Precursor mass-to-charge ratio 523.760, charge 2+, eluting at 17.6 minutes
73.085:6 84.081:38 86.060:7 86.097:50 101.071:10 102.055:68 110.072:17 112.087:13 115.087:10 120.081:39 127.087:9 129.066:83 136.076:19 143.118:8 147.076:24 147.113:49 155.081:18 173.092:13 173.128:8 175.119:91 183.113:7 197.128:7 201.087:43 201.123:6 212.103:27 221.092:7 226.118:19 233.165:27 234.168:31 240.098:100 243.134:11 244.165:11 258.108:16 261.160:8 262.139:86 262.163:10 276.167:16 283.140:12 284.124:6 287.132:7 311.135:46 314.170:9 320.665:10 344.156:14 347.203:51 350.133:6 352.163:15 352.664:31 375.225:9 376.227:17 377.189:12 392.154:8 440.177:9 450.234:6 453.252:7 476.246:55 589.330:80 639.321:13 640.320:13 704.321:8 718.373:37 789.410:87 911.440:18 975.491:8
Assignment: EQAELEATR
Confidence in the match: secure
Modifications: none; Chemical formula: C42H71N13O18; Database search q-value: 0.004; Source protein: Plectin (PLEC, A0A8I3N0L9); Organism: Canis lupus; Residues whose order the peaks leave open: E1-Q2
Annotated peaks: 240.098 (b2-H2O), 175.119 (y1), 789.410 (y7), 589.330 (y5), 102.055 (a1), 476.246 (y4), 347.203 (y3), 86.097 (L/I immonium), 311.135 (b3-H2O), 201.087 (internal AE), 718.373 (y6), 155.081 (internal AT-H2O), 276.167 (y2), 258.108 (b2), 173.092 (internal AT), 112.087 (R-NH3 immonium), 243.134 (internal EL), 101.071 (Q immonium), 440.177 (b4-H2O), 314.170 (internal AEL), 450.234 (y8-H2O^2+)

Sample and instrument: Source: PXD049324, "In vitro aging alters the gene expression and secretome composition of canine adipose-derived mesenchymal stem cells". Biological source: Canis lupus familiaris. The sample: strain: adipose-derived mesenchymal stem cells; material: secretome (conditioned culture medium); health: healthy donor; medium: serum-free DMEM low glucose, 48 h; extract: TCA/deoxycholate protein precipitation, trypsin digest. Proteolysis: trypsin. Source instrument: Q Exactive Plus.